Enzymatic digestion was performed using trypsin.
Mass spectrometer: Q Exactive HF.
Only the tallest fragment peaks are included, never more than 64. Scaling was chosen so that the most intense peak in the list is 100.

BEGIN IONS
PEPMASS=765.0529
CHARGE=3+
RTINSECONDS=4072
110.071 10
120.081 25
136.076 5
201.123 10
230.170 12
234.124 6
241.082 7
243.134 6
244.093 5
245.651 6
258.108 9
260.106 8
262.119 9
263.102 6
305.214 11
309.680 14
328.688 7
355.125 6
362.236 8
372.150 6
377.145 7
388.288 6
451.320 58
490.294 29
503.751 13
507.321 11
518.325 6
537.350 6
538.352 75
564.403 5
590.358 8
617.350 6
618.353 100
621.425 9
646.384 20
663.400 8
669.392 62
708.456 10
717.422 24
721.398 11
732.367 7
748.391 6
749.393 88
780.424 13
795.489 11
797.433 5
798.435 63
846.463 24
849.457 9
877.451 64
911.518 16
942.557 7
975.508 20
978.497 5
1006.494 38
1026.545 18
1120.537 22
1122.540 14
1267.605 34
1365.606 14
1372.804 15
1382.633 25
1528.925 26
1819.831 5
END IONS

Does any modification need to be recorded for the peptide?
Yes, as follows: a TMTpro tag on the N-terminus and a TMTpro tag on K14.

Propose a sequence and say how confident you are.
- (tmtpro)-GQQMQENFDIEMSK(tmtpro) (0.99)

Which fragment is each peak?
immonium F at 120.081, internal NF-CO at 234.124, internal IE at 243.134, internal EN at 244.093, internal QE at 258.108, internal QM at 260.106, internal NF at 262.119, internal FD at 263.102, tag ion at 305.214, b1 at 362.236, internal QEN at 372.150, internal NFD at 377.145, y1 at 451.320, b2 at 490.294, y2 at 538.352, a3 at 590.358, b3 at 618.353, y3 at 669.392, a4 at 721.398, b4-NH3 at 732.367, b4 at 749.393, y4-H2O at 780.424, y4 at 798.435, a5 at 849.457, b5 at 877.451, y5 at 911.518, a6 at 978.497, b6 at 1006.494, y6 at 1026.545, b7 at 1120.537, b8 at 1267.605, b9-NH3 at 1365.606, b9 at 1382.633

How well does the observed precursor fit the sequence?
With a calculated m/z of 765.0531, the error comes to -0.3 ppm.

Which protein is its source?
DDHD domain containing 1 (Ddhd1, A0A8I5ZSB2), residues 301 to 314.